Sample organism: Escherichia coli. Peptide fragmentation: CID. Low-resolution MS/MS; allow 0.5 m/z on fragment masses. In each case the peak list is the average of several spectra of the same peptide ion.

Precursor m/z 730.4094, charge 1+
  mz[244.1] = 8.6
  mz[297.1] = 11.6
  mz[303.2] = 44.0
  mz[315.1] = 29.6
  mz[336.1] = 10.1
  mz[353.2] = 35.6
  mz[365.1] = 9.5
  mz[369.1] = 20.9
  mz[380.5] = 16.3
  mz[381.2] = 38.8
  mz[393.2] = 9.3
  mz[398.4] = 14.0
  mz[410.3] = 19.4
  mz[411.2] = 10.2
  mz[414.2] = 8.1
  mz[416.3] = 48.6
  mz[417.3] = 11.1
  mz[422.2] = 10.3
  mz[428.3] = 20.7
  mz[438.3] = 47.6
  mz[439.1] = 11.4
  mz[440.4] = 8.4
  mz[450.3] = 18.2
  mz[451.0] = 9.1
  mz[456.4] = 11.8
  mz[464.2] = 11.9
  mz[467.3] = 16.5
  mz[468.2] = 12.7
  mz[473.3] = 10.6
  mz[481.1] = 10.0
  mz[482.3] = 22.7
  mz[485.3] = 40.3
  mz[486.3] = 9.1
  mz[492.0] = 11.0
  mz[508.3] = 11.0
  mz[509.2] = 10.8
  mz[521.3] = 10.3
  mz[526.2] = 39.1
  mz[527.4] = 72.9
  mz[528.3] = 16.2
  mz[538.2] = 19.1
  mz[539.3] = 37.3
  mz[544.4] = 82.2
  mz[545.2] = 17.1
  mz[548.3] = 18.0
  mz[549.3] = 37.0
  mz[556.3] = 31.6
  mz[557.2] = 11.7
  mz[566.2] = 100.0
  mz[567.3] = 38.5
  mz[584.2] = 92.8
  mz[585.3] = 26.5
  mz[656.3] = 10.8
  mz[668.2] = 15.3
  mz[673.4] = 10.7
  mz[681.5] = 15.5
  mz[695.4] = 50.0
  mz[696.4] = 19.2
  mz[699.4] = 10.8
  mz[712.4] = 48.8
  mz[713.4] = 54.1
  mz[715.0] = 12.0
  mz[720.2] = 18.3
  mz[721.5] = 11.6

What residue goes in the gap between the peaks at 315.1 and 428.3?
The spacing comes out at 113.2. That corresponds to leucine or isoleucine (L/I), residue mass 113.1.

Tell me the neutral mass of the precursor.
729.402 Da. Working: subtract the proton mass 1.00728 from the m/z, then multiply by 1.

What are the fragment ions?
mz,ion
303.2,y3
416.3,y4
544.4,y5
673.4,y6
315.1,b3
428.3,b4
485.3,b5
584.2,b6
410.3,b4-H2O
467.3,b5-H2O
556.3,a6
712.4,precursor-H2O
713.4,precursor-NH3
417.3,y4 M+1
486.3,b5 M+1
585.3,b6 M+1

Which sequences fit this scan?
{"GEQLGVK": "very strong, 99%"}

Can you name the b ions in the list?
b3, b4, b5 and b6.

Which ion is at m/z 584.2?
The peak at m/z 584.2 is assigned to b6, which represents the first 6 residues (GEQLGV), charge 1+.

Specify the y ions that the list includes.
y3, y4, y5 and y6.

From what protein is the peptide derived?
Acyl carrier protein (acpP, P0A6A8), residues 13 to 19.